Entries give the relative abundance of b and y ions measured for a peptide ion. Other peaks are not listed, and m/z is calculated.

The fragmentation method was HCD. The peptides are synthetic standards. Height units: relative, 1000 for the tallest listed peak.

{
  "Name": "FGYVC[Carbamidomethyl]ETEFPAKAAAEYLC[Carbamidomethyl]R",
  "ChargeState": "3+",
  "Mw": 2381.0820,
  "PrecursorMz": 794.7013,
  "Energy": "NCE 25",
  "m_z": [175.1190,205.0972,335.1496,368.1605,448.2337,467.2289,477.2291,541.2766,576.7952,611.2970,625.3215,627.2595,698.8557,740.3396,750.8450,756.3021,763.3770,786.3636,811.3767,813.9009,821.8821,857.3498,878.4222,882.4138,886.4034,953.4509,958.4375,986.3924,1007.9717,1081.5459,1089.5034,1118.0140,1133.4608,1152.5830,1249.6357,1301.5507,1396.7042],
  "relInt": [22,132,28,678,30,136,5,45,13,65,245,34,195,73,24,29,79,36,121,247,8,11,254,95,8,120,1000,24,432,16,66,102,29,11,86,15,15],
  "assignment": ["y(1)","b(2)","y(2)","b(3)","y(3)","b(4)","y(8)++","y(9)++","y(10)++","y(4)","y(11)++","b(5)","y(12)++","y(5)","b(13)++","b(6)","y(13)++","b(14)++","y(6)","y(14)++","b(15)++","b(7)","y(15)++","y(7)","b(16)++","y(8)","y(16)++","b(8)","y(17)++","y(9)","y(18)++","y(19)++","b(9)","y(10)","y(11)","b(11)","y(12)"]
}

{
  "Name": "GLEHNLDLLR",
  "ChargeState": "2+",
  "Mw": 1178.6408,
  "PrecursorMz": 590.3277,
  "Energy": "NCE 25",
  "m_z": [171.1128,175.1190,288.2030,300.1554,401.2871,437.2143,440.7536,446.7298,503.2718,505.2749,516.3140,551.2573,561.8170,629.3981,664.3413,743.4410,779.3682,880.4999,892.4523,1005.5364,1009.5425],
  "relInt": [163,153,40,33,319,223,1000,6,4,557,146,130,78,197,77,461,201,234,51,65,108],
  "assignment": ["b(2)","y(1)","y(2)","b(3)","y(3)","b(4)","y(7)++","b(8)++","b(9)++","y(8)++","y(4)","b(5)","y(9)++","y(5)","b(6)","y(6)","b(7)","y(7)","b(8)","b(9)","y(8)"]
}

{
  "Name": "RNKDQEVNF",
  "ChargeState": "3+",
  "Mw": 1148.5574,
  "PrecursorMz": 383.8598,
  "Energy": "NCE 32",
  "m_z": [166.0863,257.6403,271.1513,321.6695,386.1908,435.7250,492.7465,514.2732,642.3318,771.3744],
  "relInt": [1000,207,402,167,292,124,62,297,197,129],
  "assignment": ["y(1)","b(4)++","b(2)","b(5)++","b(6)++","b(7)++","b(8)++","b(4)","b(5)","b(6)"]
}

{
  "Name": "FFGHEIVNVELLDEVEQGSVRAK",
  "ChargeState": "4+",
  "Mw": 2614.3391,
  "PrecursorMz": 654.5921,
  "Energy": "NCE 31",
  "m_z": [147.1128,295.1441,373.2194,374.2510,444.2369,472.7349,487.2749,522.2691,551.7962,560.3515,586.7904,609.3097,617.3729,643.3324,665.8517,722.3937,731.3511,745.4315,757.3879,774.4080,786.9150,823.4308,830.4196,836.4492,874.4741,893.4707,943.0049,944.4625,973.5425,1043.5309,1172.5735,1217.6121,1285.6576],
  "relInt": [312,58,92,137,62,192,134,104,227,85,175,949,502,146,817,1000,185,342,80,193,628,93,227,225,530,131,130,525,109,234,218,168,101],
  "assignment": ["y(1)","b(2)","y(7)++","y(3)","y(12)+++","b(8)++","y(9)++","b(9)++","y(10)++","y(5)","b(10)++","y(11)++","y(6)","b(11)++","y(12)++","y(13)++","b(6)","y(7)","b(13)++","y(21)+++","y(14)++","y(22)+++","b(7)","y(15)++","y(8)","y(16)++","y(17)++","b(8)","y(9)","b(9)","b(10)","y(11)","b(11)"]
}

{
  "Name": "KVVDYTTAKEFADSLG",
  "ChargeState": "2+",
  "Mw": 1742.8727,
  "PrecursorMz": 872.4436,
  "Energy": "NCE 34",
  "m_z": [189.1234,228.1707,327.2391,442.2660,568.3033,605.3293,706.3770,866.4254,878.4618,1038.5103,1135.5994,1139.5579,1302.6212,1353.7048,1417.6482],
  "relInt": [345,913,1000,959,283,659,282,467,961,490,410,363,334,280,323],
  "assignment": ["y(2)","b(2)","b(3)","b(4)","b(10)++","b(5)","b(6)","y(8)","b(8)","y(10)","b(10)","y(11)","y(12)","b(12)","y(13)"]
}

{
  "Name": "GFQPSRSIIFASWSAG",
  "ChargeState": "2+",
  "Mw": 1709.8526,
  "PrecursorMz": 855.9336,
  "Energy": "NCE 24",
  "m_z": [205.0972,234.1084,420.1878,493.7745,507.2198,578.2569,602.8273,646.3433,725.3253,782.8990,873.4577,986.5418,1133.6102,1204.6473,1291.6793,1378.7114],
  "relInt": [168,329,298,147,327,168,262,282,255,735,501,1000,578,998,825,220],
  "assignment": ["b(2)","y(3)","y(4)","b(9)++","y(5)","y(6)","b(11)++","b(12)++","y(7)","b(14)++","b(8)","b(9)","b(10)","b(11)","b(12)","y(13)"]
}

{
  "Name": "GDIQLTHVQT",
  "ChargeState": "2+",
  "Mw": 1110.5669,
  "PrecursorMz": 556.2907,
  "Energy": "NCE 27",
  "m_z": [120.0655,173.0557,248.1241,286.1397,347.1925,383.1981,413.7245,414.1983,432.7323,470.2665,484.2514,496.7616,527.2824,585.2991,628.3301,698.3832,765.3890,826.4418,864.4574,939.5258,992.5160],
  "relInt": [630,277,309,1000,190,65,197,472,70,387,474,154,279,828,81,938,141,586,308,76,207],
  "assignment": ["y(1)","b(2)","y(2)","b(3)","y(3)","b(7)++","y(7)++","b(4)","b(8)++","y(8)++","y(4)","b(9)++","b(5)","y(5)","b(6)","y(6)","b(7)","y(7)","b(8)","y(8)","b(9)"]
}